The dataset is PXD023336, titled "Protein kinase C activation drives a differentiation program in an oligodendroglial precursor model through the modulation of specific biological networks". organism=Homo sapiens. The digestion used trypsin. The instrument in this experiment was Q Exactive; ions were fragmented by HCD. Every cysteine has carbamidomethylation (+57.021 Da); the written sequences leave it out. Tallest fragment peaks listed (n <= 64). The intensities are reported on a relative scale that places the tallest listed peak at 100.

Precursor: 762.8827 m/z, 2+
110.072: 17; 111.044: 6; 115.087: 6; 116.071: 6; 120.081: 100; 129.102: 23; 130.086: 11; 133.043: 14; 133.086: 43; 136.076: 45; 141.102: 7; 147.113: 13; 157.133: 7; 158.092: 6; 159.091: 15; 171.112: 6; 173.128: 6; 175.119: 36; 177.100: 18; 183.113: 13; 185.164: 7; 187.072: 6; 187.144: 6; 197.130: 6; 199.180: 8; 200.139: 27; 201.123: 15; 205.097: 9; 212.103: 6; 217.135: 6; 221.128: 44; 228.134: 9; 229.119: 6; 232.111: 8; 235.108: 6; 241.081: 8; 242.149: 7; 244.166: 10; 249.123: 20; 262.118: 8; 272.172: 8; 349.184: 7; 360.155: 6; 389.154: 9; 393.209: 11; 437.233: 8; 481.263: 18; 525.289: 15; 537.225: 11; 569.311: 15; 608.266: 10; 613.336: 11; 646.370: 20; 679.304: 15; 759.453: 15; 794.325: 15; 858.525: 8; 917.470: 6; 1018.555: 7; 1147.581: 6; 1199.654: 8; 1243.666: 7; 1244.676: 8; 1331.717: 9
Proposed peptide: TFEECVLGLAMVR
How sure: high, 99%
Close rivals: n/a
Elemental formula: C66H109N17O20S2; Mass error: +2.1 ppm; Matched intensity: 32%; Bonds covered: 6 of 12; From protein: Pre-mRNA-processing factor 39 (PRPF39, Q86UA1); Protein's organism: Homo sapiens; Precursor neutral mass: 1523.751 Da; Order not fixed by the main ion series: T1-F2, G8-V12
Peaks accounted for:
110.072: 17 = ?; 111.044: 6 = ?; 115.087: 6 = ?; 116.071: 6 = ?; 120.081: 100 = imm F; 129.102: 23 = ?; 130.086: 11 = ?; 133.043: 14 = imm C(cam); 133.086: 43 = ?; 136.076: 45 = ?; 141.102: 7 = ?; 147.113: 13 = ?; 157.133: 7 = ?; 158.092: 6 = y1-NH3; 159.091: 15 = ?; 171.112: 6 = ?; 173.128: 6 = ?; 175.119: 36 = y1; 177.100: 18 = ?; 183.113: 13 = ?; 185.164: 7 = ?; 187.072: 6 = ?; 187.144: 6 = ?; 197.130: 6 = ?; 199.180: 8 = ?; 200.139: 27 = ?; 201.123: 15 = ?; 205.097: 9 = ?; 212.103: 6 = ?; 217.135: 6 = ?; 221.128: 44 = a2; 228.134: 9 = ?; 229.119: 6 = ?; 232.111: 8 = ?; 235.108: 6 = ?; 241.081: 8 = ?; 242.149: 7 = int(GLA); 244.166: 10 = ?; 249.123: 20 = b2; 262.118: 8 = ?; 272.172: 8 = ?; 349.184: 7 = ?; 360.155: 6 = b3-H2O; 389.154: 9 = ?; 393.209: 11 = ?; 437.233: 8 = ?; 481.263: 18 = ?; 525.289: 15 = ?; 537.225: 11 = ?; 569.311: 15 = ?; 608.266: 10 = ?; 613.336: 11 = ?; 646.370: 20 = y6; 679.304: 15 = ?; 759.453: 15 = y7; 794.325: 15 = ?; 858.525: 8 = y8; 917.470: 6 = ?; 1018.555: 7 = y9; 1147.581: 6 = ?; 1199.654: 8 = ?; 1243.666: 7 = ?; 1244.676: 8 = ?; 1331.717: 9 = ?